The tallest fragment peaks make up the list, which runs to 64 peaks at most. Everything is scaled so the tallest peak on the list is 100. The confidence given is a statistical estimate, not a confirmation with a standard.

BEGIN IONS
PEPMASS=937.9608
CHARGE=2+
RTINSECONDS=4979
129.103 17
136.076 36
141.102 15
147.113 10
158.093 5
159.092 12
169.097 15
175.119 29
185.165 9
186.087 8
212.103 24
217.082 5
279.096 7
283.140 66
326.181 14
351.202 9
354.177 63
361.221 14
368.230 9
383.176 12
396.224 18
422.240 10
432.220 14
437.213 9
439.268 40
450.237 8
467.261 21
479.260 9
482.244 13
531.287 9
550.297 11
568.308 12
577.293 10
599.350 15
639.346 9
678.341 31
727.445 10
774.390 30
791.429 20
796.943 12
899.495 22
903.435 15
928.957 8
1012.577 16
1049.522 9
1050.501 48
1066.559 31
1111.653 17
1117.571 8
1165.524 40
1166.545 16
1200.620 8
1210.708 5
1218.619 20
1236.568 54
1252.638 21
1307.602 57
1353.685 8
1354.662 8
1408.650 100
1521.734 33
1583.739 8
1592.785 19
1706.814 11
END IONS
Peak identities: a2 141.102 | y1-NH3 158.093 | imm. W 159.092 | b2 169.097 | y1 175.119 | internal NA 186.087 | internal PN 212.103 | b3 283.140 | a4 326.181 | b4 354.177 | internal PNAL 396.224 | y3 432.220 | a5 439.268 | b5-NH3 450.237 | b5 467.261 | y4 531.287 | b6-H2O 550.297 | b6 568.308 | b7 639.346 | y6 774.390 | y7 903.435 | parent-H2O++ 928.957 | y8 1050.501 | y9 1165.524 | y10 1236.568 | y11 1307.602 | y12 1408.650 | y13 1521.734 | y14 1592.785 | y15 1706.814
Rank 1: APNALTAADFEGWVQER (90%)
Mods: none
Theoretical neutral mass: 1873.8959 Da
Share of listed intensity explained: 64%
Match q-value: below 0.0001
Neutral mass: 1873.907 Da
Probable co-eluting peptide: GAYDDTWQFITTDVSR, 2+, precursor 937.93. Ions: y3 361.221 | y5 577.293 | y6 678.341 | y7 791.429 | y9 1066.559 | y10 1252.638 | y11 1353.685 | y13 1583.739

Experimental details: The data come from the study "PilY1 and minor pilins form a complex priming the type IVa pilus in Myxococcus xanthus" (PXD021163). The biological material was derived from Myxococcus xanthus DK 1622. Proteins were subjected to digestion with trypsin. The experiment used Q Exactive as its mass spectrometer.